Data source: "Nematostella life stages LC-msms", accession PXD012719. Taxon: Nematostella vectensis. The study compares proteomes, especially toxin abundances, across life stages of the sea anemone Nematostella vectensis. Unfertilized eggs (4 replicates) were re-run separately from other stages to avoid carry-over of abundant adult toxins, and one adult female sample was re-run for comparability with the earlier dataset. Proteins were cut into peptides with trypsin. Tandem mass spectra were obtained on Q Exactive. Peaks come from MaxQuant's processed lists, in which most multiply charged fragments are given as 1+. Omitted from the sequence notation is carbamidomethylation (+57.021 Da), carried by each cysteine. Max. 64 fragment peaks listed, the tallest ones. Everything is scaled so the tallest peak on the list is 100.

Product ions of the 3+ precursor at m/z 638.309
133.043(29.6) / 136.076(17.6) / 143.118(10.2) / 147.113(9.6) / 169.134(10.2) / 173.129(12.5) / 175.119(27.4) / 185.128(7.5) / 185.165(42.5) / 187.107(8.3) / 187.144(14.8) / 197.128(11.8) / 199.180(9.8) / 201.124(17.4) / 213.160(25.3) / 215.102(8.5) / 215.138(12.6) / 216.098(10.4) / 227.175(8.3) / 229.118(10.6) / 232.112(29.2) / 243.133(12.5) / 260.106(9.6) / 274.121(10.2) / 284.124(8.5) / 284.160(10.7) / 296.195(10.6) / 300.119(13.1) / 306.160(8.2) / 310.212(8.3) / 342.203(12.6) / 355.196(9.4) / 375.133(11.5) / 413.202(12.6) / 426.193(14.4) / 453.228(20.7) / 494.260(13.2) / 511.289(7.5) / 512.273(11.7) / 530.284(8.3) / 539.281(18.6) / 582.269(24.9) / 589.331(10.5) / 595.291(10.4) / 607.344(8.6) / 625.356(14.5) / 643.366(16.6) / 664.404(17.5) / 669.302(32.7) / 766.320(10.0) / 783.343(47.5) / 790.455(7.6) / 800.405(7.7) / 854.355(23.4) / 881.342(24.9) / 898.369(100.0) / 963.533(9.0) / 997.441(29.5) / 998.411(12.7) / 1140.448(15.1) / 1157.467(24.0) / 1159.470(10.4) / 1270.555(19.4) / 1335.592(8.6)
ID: VLESTILCVDNSEFMR (confidence 0.99)
Molecular formula: C81H133N21O28S2
Theoretical neutral mass: 1911.9070 Da
Matched intensity: 66%
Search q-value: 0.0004
Assignments: 133.043 -> immonium C(cam) | 175.119 -> y1 | 185.165 -> a2 | 187.107 -> internal VD-CO | 187.144 -> internal TI-CO | 197.128 -> internal TI-H2O | 199.180 -> internal IL-CO | 213.160 -> b2 | 215.102 -> internal VD | 215.138 -> internal TI | 227.175 -> internal IL | 232.112 -> internal CV-CO | 243.133 -> internal LE | 260.106 -> internal CV | 274.121 -> internal LC | 306.160 -> y2 | 342.203 -> b3 | 375.133 -> internal CVD | 453.228 -> y3 | 512.273 -> b5-H2O | 530.284 -> b5 | 582.269 -> y4 | 625.356 -> b6-H2O | 643.366 -> b6 | 669.302 -> y5 | 766.320 -> y6-NH3 | 783.343 -> y6 | 881.342 -> y7-NH3 | 898.369 -> y7 | 997.441 -> y8 | 1140.448 -> y9-NH3 | 1157.467 -> y9 | 1270.555 -> y10